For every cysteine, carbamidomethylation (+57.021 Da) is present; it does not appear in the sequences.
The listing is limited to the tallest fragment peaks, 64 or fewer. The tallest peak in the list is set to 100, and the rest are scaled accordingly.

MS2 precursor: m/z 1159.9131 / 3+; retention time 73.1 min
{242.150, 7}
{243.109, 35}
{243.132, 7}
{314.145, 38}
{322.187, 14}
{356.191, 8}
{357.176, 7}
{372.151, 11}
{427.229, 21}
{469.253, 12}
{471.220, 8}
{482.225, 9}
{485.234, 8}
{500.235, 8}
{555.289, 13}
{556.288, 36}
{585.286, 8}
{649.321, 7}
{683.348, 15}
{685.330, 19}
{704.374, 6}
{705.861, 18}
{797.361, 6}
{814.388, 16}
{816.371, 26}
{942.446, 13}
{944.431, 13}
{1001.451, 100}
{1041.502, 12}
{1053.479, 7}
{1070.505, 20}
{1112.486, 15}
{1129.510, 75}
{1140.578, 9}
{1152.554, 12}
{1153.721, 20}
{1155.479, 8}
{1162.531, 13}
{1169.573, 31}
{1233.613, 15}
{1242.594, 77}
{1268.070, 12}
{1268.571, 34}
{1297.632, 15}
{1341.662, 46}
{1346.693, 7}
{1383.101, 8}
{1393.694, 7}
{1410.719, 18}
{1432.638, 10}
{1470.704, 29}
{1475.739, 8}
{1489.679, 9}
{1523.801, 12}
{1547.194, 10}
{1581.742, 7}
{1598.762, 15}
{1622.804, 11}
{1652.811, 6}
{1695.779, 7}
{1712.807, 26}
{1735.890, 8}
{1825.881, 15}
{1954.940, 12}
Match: NQALQQMQQVQLLELNQEVIQGQMESFFR
ID confidence: secure
Mods: none; Calculated mass: 3476.7181 Da; Error: -0.2 ppm; From protein: Slr1600 protein (slr1600, P72985); Position in protein: 92-120; Order taken from the database: N1-Q2, F28-R29
Fragment assignments: y8 (1001.451), y10 (1242.594), y9 (1129.510), y11 (1341.662), b3 (314.145), y4 (556.288), b2 (243.109), b10 (1169.573), y12 (1470.704), y6 (816.371), y14 (1712.807), b4 (427.229), b9 (1070.505), y5 (685.330), b12 (1410.719), b7 (814.388), y13 (1598.762), y15 (1825.881), b11 (1297.632), b6 (683.348), y9-NH3 (1112.486), y2 (322.187), y7 (944.431), b5 (555.289), b8 (942.446), b10-NH3 (1152.554), b13 (1523.801), y3 (469.253), y16 (1954.940), internal-NQE (372.151), internal-QQV (356.191), internal-NQEV (471.220), internal-ELNQ (485.234), b12-NH3 (1393.694), internal-ELN (357.176), y13-NH3 (1581.742), b9-NH3 (1053.479), internal-LQ (242.150), y14-NH3 (1695.779), internal-LE (243.132), b7-NH3 (797.361)

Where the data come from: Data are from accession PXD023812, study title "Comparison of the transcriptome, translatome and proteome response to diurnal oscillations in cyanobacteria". Species: Synechocystis sp. PCC 6803 substr. GT-I. The proteins were cleaved with trypsin. The instrument was Q Exactive HF, and the fragmentation method was HCD.